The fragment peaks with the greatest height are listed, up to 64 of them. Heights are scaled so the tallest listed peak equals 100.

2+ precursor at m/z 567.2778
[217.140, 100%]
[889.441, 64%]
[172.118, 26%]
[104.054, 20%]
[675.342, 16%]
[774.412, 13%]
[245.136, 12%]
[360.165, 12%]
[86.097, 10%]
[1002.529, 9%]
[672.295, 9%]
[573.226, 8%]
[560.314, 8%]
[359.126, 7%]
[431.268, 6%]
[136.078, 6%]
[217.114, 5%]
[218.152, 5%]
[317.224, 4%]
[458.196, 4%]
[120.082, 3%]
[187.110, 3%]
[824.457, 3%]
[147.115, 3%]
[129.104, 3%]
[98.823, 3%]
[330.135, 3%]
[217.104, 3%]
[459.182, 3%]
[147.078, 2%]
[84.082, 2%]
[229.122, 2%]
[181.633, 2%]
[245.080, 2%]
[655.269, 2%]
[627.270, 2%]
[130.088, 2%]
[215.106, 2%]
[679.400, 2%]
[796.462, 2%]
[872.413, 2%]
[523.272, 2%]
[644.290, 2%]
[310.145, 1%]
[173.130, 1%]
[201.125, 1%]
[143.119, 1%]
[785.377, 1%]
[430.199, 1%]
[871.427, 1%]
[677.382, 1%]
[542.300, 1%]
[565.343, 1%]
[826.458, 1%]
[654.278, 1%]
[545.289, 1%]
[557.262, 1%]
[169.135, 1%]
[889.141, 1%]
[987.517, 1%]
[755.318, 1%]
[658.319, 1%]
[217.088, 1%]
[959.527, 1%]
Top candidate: MIDVDENVAK
Confidence in the match: 99%
PTMs: none | Monoisotopic mass: 1132.5434 Da | Error: -2.1 ppm | Bond coverage: 9 of 9 | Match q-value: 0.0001 | Measured neutral mass: 1132.541 Da | Cleavage: one end was not made by the enzyme | Order not shown by the fragments: none
Assigned peaks:
[217.140, 100%] (a2)
[889.441, 64%] (y8)
[172.118, 26%] (?)
[104.054, 20%] (imm(M))
[675.342, 16%] (y6)
[774.412, 13%] (y7)
[245.136, 12%] (b2)
[360.165, 12%] (b3)
[86.097, 10%] (imm(L/I))
[1002.529, 9%] (y9)
[672.295, 9%] (?)
[573.226, 8%] (?)
[560.314, 8%] (y5)
[359.126, 7%] (int DEN)
[431.268, 6%] (y4)
[136.078, 6%] (?)
[217.114, 5%] (?)
[218.152, 5%] (y2)
[317.224, 4%] (y3)
[458.196, 4%] (int VDEN)
[120.082, 3%] (?)
[187.110, 3%] (int DV-CO)
[824.457, 3%] (?)
[147.115, 3%] (y1)
[129.104, 3%] (y1-H2O)
[98.823, 3%] (?)
[330.135, 3%] (int DVD)
[217.104, 3%] (?)
[459.182, 3%] (int DVDE)
[147.078, 2%] (?)
[84.082, 2%] (imm(K-NH3))
[229.122, 2%] (int ID)
[181.633, 2%] (?)
[245.080, 2%] (int DE)
[655.269, 2%] (?)
[627.270, 2%] (?)
[130.088, 2%] (y1-NH3)
[215.106, 2%] (int DV)
[679.400, 2%] (?)
[796.462, 2%] (?)
[872.413, 2%] (y8-NH3)
[523.272, 2%] (?)
[644.290, 2%] (?)
[310.145, 1%] (?)
[173.130, 1%] (?)
[201.125, 1%] (y2-NH3)
[143.119, 1%] (?)
[785.377, 1%] (?)
[430.199, 1%] (?)
[871.427, 1%] (y8-H2O)
[677.382, 1%] (?)
[542.300, 1%] (y5-H2O)
[565.343, 1%] (?)
[826.458, 1%] (?)
[654.278, 1%] (?)
[545.289, 1%] (?)
[557.262, 1%] (?)
[169.135, 1%] (?)
[889.141, 1%] (?)
[987.517, 1%] (?)
[755.318, 1%] (?)
[658.319, 1%] (y6-NH3)
[217.088, 1%] (?)
[959.527, 1%] (?)

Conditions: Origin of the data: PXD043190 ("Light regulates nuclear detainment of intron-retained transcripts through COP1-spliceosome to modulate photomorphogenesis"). Taxonomy: Arabidopsis thaliana. Sample details: genotype: DCS1 overexpression (YFP tag); treatment: immunoprecipitation bait DCS1 (YFP tag). Proteolytic enzyme: trypsin. Instrument and fragmentation method: Orbitrap Fusion, HCD.